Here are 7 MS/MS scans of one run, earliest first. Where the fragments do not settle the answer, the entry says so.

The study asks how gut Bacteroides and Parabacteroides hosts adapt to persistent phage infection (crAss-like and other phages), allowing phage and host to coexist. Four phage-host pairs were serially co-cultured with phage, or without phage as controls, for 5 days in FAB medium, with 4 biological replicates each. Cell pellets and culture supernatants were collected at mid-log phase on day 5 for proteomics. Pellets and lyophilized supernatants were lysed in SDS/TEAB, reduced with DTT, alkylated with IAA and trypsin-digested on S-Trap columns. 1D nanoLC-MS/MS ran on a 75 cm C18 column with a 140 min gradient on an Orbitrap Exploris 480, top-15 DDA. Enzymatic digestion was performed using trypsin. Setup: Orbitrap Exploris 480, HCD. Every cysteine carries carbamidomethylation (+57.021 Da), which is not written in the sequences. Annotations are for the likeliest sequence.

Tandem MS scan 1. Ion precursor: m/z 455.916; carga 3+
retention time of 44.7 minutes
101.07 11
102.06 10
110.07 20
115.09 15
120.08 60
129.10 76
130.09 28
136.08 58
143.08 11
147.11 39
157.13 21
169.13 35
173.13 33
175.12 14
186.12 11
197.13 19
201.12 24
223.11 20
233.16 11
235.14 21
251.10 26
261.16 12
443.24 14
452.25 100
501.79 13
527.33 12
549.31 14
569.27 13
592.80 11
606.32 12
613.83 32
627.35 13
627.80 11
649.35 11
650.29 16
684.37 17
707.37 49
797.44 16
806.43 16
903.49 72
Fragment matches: 102.06 imm(E), 136.08 imm(Y), 173.13 a2, 175.12 y1, 201.12 b2, 443.24 y8-H2O^2+, 452.25 y8^2+, 501.79 y9^2+, 606.32 y5, 707.37 y6, 806.43 y7, 903.49 y8
Best hit: LSYVPVTSSEKR
Probability: 0.99
PTMs: none; Elemental formula: C60H100N16O20; Calculated mass: 1364.7300 Da; Matched intensity: 41%; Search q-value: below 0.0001; Measured neutral mass: 1364.726 Da

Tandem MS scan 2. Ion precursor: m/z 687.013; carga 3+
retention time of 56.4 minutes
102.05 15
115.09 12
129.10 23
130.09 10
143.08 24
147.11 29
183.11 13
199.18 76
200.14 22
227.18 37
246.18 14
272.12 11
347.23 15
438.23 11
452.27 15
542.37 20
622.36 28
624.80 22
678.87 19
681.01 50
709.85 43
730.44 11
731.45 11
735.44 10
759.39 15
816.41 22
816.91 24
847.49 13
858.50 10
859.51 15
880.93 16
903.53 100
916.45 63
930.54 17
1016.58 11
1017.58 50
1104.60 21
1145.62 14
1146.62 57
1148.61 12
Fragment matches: 102.05 imm(E), 200.14 a2, 624.80 y10^2+, 681.01 parent-H2O^3+, 709.85 y12^2+, 759.39 y13^2+, 816.41 y14^2+, 816.91 y14^2+ M+1, 880.93 y15^2+, 916.45 y16^2+
Best hit: QVAENVGIPREEVENYGR
Probability: 0.90
PTMs: none; Elemental formula: C87H139N27O31; Calculated mass: 2058.0130 Da; Matched intensity: 29%; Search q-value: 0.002; Protein: Formate--tetrahydrofolate ligase (fhs, A0A6N2U0T6); Measured neutral mass: 2058.017 Da

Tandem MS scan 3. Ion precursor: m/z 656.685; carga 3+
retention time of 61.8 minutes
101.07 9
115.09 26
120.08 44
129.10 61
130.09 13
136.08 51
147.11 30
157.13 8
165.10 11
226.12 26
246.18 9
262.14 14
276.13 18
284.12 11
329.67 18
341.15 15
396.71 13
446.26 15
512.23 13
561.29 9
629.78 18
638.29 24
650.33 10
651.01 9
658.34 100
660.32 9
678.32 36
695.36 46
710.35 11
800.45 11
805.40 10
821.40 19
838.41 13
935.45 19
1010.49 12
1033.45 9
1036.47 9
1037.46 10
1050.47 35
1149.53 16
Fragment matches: 101.07 imm(Q), 129.10 y1-H2O, 130.09 y1-NH3, 147.11 y1, 246.18 y2, 651.01 parent-NH3^3+, 710.35 b6, 805.40 b14^2+, 838.41 b7, 1010.49 b9
Best hit: (pyro)-QAREELQTAKDNLEIVK
Probability: 0.90
PTMs: cyclisation to pyroglutamate on the N-terminus; Elemental formula: C84H142N24O30; Calculated mass: 1967.0324 Da; Matched intensity: 21%; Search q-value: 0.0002; Measured neutral mass: 1967.033 Da
Likely co-fragmented peptide: KFFTGNPQDNYPDALDK, charge 3, m/z 657.31; its peaks: 262.14 y2, 446.26 y4, 561.29 y5, 658.34 y6, 821.40 y7, 935.45 y8, 1050.47 y9, 1149.53 b10

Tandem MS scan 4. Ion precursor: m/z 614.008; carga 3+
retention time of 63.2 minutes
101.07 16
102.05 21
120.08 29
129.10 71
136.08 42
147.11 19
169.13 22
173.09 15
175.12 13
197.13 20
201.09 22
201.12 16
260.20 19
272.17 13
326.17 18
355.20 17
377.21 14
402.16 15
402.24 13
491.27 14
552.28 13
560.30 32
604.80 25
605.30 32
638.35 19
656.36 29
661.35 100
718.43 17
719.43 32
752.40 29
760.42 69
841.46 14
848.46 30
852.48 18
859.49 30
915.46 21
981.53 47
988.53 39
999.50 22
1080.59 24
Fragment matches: 102.05 imm(E), 129.10 y1-H2O, 147.11 y1, 169.13 int. PV-CO, 173.09 int. TA, 197.13 int. PV, 201.12 int. VT, 260.20 y2, 326.17 int. PVE, 377.21 b7^2+, 402.16 int. TAND, 491.27 b9^2+, 560.30 y5, 638.35 b6-H2O, 656.36 b6, 661.35 y6, 760.42 y7, 852.48 b8, 859.49 y8, 981.53 b9, 988.53 y9, 1080.59 b10
Best hit: LKDTPTPVEVVTANDIK
Probability: 0.99
PTMs: none; Elemental formula: C81H138N20O28; Calculated mass: 1838.9989 Da; Matched intensity: 63%; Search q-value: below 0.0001; Measured neutral mass: 1839.002 Da

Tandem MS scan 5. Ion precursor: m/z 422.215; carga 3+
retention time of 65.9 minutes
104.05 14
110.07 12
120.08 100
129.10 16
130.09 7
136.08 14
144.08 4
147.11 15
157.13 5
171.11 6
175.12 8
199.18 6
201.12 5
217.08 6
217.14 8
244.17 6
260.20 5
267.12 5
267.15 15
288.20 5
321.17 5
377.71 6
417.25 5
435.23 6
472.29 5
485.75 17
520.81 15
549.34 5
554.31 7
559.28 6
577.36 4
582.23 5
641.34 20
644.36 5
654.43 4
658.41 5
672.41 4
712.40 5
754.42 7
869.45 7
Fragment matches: 110.07 imm(H), 120.08 imm(F), 175.12 y1, 201.12 int. IS, 217.08 int. TD, 267.15 a2, 288.20 y2, 321.17 y5^2+, 377.71 y6^2+, 417.25 y3, 435.23 y7^2+, 485.75 y8^2+, 554.31 y4, 559.28 y9^2+, 641.34 y5, 754.42 y6, 869.45 y7
Best hit: FFTDISHELR
Probability: 0.99
PTMs: none; Elemental formula: C58H85N15O17; Calculated mass: 1263.6248 Da; Matched intensity: 58%; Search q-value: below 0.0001; Measured neutral mass: 1263.623 Da

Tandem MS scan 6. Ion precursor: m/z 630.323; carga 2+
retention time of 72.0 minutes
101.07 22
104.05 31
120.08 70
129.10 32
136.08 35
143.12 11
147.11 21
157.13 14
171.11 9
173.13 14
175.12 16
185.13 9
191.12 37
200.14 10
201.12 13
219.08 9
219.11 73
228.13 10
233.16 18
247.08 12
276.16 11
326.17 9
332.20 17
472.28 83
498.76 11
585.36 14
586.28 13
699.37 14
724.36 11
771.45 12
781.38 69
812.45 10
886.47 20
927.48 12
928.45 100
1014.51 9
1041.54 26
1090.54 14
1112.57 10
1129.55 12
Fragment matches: 101.07 imm(Q), 120.08 imm(F), 129.10 y1-H2O, 136.08 imm(Y), 147.11 y1, 157.13 int. AI-CO, 185.13 int. AI, 191.12 a2, 200.14 y2-H2O, 201.12 y2-NH3, 219.11 b2, 332.20 b3, 724.36 y6, 781.38 y7, 928.45 y8, 1041.54 y9, 1112.57 y10
Best hit: FAIFGNTYQAK
Probability: 0.99
PTMs: none; Elemental formula: C60H86N14O16; Calculated mass: 1258.6346 Da; Matched intensity: 60%; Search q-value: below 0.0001; Measured neutral mass: 1258.631 Da
Likely co-fragmented peptide: MDQDWIPVEK, charge 2, m/z 630.80; its peaks: 247.08 b2, 276.16 y2, 472.28 y4, 585.36 y5, 886.47 y7, 1129.55 y9

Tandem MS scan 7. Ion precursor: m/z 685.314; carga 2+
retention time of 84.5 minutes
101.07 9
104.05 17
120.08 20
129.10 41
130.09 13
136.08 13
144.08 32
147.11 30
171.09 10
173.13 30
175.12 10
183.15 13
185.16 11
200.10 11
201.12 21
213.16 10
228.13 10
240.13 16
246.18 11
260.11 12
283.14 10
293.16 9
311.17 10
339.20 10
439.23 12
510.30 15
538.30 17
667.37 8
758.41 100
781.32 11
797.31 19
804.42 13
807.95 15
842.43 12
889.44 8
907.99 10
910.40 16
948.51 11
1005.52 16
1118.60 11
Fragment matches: 101.07 imm(Q), 104.05 imm(M), 129.10 y1-H2O, 130.09 y1-NH3, 147.11 y1, 173.13 a2, 201.12 b2, 797.31 y7, 910.40 y8
Best hit: SLMQLAEDM(ox)GMK
Probability: 0.60
Not ruled out: SLMQLAEDMGM(ox)K 0.30
The fragments leave the site open.
Measured neutral mass: 1368.613 Da